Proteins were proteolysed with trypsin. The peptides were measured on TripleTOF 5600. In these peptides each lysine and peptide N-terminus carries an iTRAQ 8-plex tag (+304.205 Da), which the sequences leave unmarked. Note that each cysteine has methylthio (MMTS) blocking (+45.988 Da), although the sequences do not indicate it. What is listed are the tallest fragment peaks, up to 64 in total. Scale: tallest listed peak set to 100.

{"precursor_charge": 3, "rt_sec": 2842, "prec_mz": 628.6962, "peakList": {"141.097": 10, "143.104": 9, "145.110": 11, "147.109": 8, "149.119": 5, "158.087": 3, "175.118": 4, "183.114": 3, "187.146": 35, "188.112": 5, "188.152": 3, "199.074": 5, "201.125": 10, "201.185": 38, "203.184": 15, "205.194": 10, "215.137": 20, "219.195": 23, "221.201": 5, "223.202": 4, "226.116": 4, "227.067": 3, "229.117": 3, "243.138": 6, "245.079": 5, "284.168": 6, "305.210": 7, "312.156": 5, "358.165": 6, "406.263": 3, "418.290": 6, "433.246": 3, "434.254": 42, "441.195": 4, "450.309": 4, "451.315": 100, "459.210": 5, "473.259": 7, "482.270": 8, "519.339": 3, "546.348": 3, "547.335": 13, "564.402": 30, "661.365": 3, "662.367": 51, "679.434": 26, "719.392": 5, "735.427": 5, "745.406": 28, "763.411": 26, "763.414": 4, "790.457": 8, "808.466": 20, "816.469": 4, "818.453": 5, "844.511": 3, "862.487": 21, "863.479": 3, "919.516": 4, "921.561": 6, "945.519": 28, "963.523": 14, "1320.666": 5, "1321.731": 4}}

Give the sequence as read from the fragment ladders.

The precursor, m/z 628.6962 with charge state 3+, has neutral mass 1883.067 Da.

The y ladder begins at 19.018 (water plus a proton) and is read from the C-terminus:
y1 451.315: +432.297 = K(+304.21)
y2 564.402: +113.087 = L/I
y3 679.434: +115.032 = D
y4 808.466: +129.032 = E
y5 921.561: +113.095 = L/I
From the end of the y ladder to the whole peptide (MH+): 962.51 = an unassigned stretch

With a proton (1.007) as the starting point, the b ladder from the N-terminus reads:
b1 434.254: +433.247 = E with the terminal +304.21
b2 547.335: +113.081 = L/I
b3 662.367: +115.032 = D
b4 763.414: +101.047 = T
b5 862.487: +99.073 = V
b6 963.523: +101.036 = T
b? 1320.666: +357.143 = an unassigned stretch
Between the last b ion and the whole peptide (MH+ - H2O): 545.40 = a gap (could be K(+304.21) + L/I, in either order)

Result: ELDTVTLEDIK, 1883.071 Da (calculated). The steps do not tell L from I, so the letters chosen there are not shown by the ladders.

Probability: 99%
Annotation: 187.146 = internal TL-CO, 215.137 = internal TL, 229.117 = internal LD, 305.210 = whole tag, 406.263 = a1, 434.254 = b1, 451.315 = y1, 459.210 = internal TLED, 519.339 = a2, 547.335 = b2, 564.402 = y2, 662.367 = b3, 679.434 = y3, 745.406 = b4-H2O, 763.414 = b4, 790.457 = y4-H2O, 808.466 = y4, 862.487 = b5, 921.561 = y5, 945.519 = b6-H2O, 963.523 = b6, 1320.666 = b9